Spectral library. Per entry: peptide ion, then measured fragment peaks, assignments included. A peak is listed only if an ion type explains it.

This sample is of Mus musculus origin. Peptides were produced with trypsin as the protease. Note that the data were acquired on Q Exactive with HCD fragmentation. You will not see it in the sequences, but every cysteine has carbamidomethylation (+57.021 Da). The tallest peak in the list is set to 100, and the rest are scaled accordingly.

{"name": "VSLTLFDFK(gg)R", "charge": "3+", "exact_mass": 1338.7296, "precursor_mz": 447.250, "masses": [120.081,159.113,173.128,175.119,187.108,187.144,197.128,201.123,215.139,282.180,284.160,302.171,383.231,413.712,417.257,564.325,679.351,826.419,939.501,1040.552], "heights": [100,27,35,19,22,48,6,21,26,6,22,18,6,6,9,29,50,52,18,14], "ann": ["immonium F","a2+","internal SL-CO","y1+","b2+","internal LT-CO","internal LT-H2O","internal SL","internal LT","b3-H2O+","internal SLT-H2O","internal SLT","b4-H2O+","y5++","y2+","y3+","y4+","y5+","y6+","y7+"]}
Probability correct: 99%

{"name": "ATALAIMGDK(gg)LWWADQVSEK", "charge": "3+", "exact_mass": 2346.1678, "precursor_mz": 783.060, "masses": [173.092,185.128,226.118,244.128,256.166,286.177,297.157,315.167,329.217,339.203,356.227,357.214,363.185,410.240,415.197,428.248,462.254,541.340,546.234,590.314,705.340,776.379,903.926,962.458,995.996,1148.537,1261.615,1675.814], "heights": [13,29,100,31,12,11,7,6,21,7,8,33,43,20,10,29,11,7,10,24,33,86,19,95,12,86,26,9], "ann": ["b2+","internal AL","b3-H2O+","b3+","internal ALA","internal TAL","internal QVS-H2O","internal QVS","a4+","b4-H2O+","internal K(gg)L","b4+","y3+","b5-H2O+","internal GDK(gg)","b5+","y4+","b6+","internal MGDK(gg)","y5+","y6+","y7+","y14++","y8+","y16++","y9+","y10+","y13+"]}
Probability correct: 99%

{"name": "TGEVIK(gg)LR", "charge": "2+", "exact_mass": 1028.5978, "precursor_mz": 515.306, "masses": [72.081,74.060,84.045,86.097,102.055,131.081,159.076,175.118,187.071,201.123,229.118,260.123,270.107,286.140,288.118,288.201,322.217,359.191,387.188,427.267,530.341,643.424,742.492,871.534,928.552], "heights": [13,28,9,65,26,21,76,24,13,11,13,4,4,4,89,27,5,5,14,3,71,100,72,18,14], "ann": ["immonium V","a1+","immonium E-H2O","immonium L/I","immonium E","a2+","b2+","y1+","internal GE","internal EV-CO","internal EV","a3+","b3-H2O+","internal GEV","b3+","y2+","y4++","a4+","b4+","y6-H2O++","y3+","y4+","y5+","y6+","y7+"]}
Probability correct: 99%

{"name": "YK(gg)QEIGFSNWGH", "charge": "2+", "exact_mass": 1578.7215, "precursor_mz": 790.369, "masses": [110.071,120.080,136.075,156.076,159.091,213.098,258.107,371.200,389.182,399.176,406.208,500.244,513.217,517.238,534.265,600.250,663.309,747.321,776.387,781.365,787.308,804.341,833.408,917.422,1028.451,1046.464,1156.516,1157.505,1174.525], "heights": [36,7,29,81,7,58,7,8,8,38,43,7,20,6,28,37,18,17,9,7,6,100,6,44,7,26,13,53,21], "ann": ["immonium H","immonium F","immonium Y","y1+","immonium W","y2+","internal QE","internal K(gg)Q","b2-NH3+","y3+","b2+","internal K(gg)QE","y4+","b3-NH3+","b3+","y5+","b4+","y6+","b5+","prec-H2O++","y7-NH3+","y7+","b6+","y8+","y9-H2O+","y9+","y10-H2O+","y10-NH3+","y10+"]}
Probability correct: 99%

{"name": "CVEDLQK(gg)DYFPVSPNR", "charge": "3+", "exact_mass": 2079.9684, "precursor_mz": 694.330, "masses": [169.133,175.118,197.128,232.111,260.106,326.181,335.187,358.169,369.189,386.215,389.149,408.721,473.247,504.177,572.315,617.266,652.345,668.308,669.368,745.317,816.435,979.501,1094.528], "heights": [8,3,2,38,16,3,19,2,5,9,6,2,26,9,8,5,3,8,100,6,15,9,10], "ann": ["internal PV-CO","y1+","internal PV","a2+","b2+","y6-H2O++","y6++","internal K(gg)D","y3-NH3+","y3+","b3+","y7++","y4+","b4+","y5+","b5+","y6-NH3+","internal K(gg)DYF","y6+","b6+","y7+","y8+","y9+"]}
Probability correct: 99%